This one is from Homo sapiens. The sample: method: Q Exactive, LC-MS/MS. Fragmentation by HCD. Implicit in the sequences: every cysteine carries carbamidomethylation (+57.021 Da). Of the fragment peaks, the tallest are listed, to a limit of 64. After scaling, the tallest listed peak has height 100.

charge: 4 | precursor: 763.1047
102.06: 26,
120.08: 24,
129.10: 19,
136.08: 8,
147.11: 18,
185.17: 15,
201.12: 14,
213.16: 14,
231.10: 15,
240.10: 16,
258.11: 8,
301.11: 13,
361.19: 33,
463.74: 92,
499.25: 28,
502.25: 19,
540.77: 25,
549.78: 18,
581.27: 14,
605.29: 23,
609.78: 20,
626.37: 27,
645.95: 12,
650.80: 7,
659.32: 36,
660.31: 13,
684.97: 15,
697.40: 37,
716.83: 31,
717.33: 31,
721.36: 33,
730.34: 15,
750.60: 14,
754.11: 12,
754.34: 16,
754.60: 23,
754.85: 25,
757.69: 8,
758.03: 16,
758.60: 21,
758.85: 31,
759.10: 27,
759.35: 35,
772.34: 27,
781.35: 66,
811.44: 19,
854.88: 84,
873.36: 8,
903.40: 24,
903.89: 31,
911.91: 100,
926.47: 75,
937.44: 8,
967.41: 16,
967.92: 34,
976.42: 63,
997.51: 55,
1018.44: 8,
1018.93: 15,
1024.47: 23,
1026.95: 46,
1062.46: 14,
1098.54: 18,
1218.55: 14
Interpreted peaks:
102.06  Imm-E
120.08  Imm-F
129.10  y1-18
147.11  y1
185.17  a2
213.16  b2
231.10  internal TE
240.10  internal EQ-18
258.11  internal EQ
301.11  internal AGGD
361.19  y6^2
463.74  b9^2
499.25  b10^2
540.77  b11-18^2
549.78  b11^2
581.27  y10^2
605.29  b12-18^2
609.78  y11^2
626.37  b5
650.80  y12-17^2
659.32  y12^2
684.97  y18^3
697.40  b6
716.83  y13^2
717.33  y13^2 M+1
721.36  y6
758.60  prec-18^4
758.85  prec-17^4
772.34  y14-18^2
781.35  y14^2
811.44  b8
854.88  y15^2
903.40  y16-17^2
911.91  y16^2
926.47  b9
937.44  y8
967.41  y17-18^2
967.92  y17-17^2
976.42  y17^2
997.51  b10
1018.44  y18-17^2
1018.93  y18-17^2 M+1
1024.47  y9
1026.95  y18^2
1062.46  y19^2
1098.54  b11
1218.55  y11
Candidates:
#1 VLREQAGGDATENFEDVGHSTDAREMSK (firm, 99%)
Modifications: none
Calculated monoisotopic mass: 3048.3843 Da
Precursor mass error: +1.8 ppm
Share of listed intensity explained: 83%
Bond coverage: 18 of 27
Protein match: Cytochrome b5 (CYB5A, P00167)
Organism: Homo sapiens
Order not shown by the fragments: V1-L2, R3-Q5, T21-D22, A23-S27